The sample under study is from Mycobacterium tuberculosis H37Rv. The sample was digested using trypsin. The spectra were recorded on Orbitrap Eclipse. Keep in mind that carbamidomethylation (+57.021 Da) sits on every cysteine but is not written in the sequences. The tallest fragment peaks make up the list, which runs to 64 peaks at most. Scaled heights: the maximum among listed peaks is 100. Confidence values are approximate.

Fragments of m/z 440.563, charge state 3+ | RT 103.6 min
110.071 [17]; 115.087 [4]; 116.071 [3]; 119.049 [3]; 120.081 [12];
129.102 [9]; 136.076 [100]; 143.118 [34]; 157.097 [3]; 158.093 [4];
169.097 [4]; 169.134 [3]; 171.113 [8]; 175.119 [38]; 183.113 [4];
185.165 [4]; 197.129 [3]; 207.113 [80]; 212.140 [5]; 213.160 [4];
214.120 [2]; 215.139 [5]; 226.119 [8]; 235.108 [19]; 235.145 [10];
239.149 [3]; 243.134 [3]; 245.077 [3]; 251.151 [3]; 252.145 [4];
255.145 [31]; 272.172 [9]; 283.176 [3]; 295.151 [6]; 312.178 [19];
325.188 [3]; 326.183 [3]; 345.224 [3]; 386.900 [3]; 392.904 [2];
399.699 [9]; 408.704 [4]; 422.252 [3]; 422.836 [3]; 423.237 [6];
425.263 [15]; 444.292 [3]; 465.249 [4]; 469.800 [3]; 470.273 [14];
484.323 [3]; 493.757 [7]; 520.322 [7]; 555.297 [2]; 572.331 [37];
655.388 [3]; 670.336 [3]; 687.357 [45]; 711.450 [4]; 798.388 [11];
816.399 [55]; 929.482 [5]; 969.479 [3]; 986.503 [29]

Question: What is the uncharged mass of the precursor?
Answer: By the relation M = (m/z − 1.00728) × 3, M is 1318.667 Da.

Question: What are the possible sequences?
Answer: AYVGLEDFLHR
Confidence in the match: 99%

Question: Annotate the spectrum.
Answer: 110.071 -> imm. H; 120.081 -> imm. F; 129.102 -> int(VG-CO); 136.076 -> imm. Y; 143.118 -> int(GL-CO); 157.097 -> int(VG); 158.093 -> y1-NH3; 171.113 -> int(GL); 175.119 -> y1; 207.113 -> a2; 215.139 -> int(LE-CO); 235.108 -> b2; 243.134 -> int(LE); 245.077 -> int(ED); 251.151 -> int(LH); 295.151 -> y2-NH3; 312.178 -> y2; 399.699 -> y6-H2O^2; 408.704 -> y6^2; 425.263 -> y3; 465.249 -> y7^2; 493.757 -> y8^2; 572.331 -> y4; 670.336 -> y5-NH3; 687.357 -> y5; 798.388 -> y6-H2O; 816.399 -> y6; 929.482 -> y7; 969.479 -> y8-NH3; 986.503 -> y8

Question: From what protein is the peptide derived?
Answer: Cysteine--tRNA ligase (cysS, P9WFW1), residues 316 to 326.

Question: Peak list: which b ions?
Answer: b2.

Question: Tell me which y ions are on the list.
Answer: y1, y2, y3, y4, y5, y6, y7 and y8.

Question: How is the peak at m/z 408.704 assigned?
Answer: m/z: 408.704 | Ion: y6^2 | Description: the last 6 residues (EDFLHR), charge 2+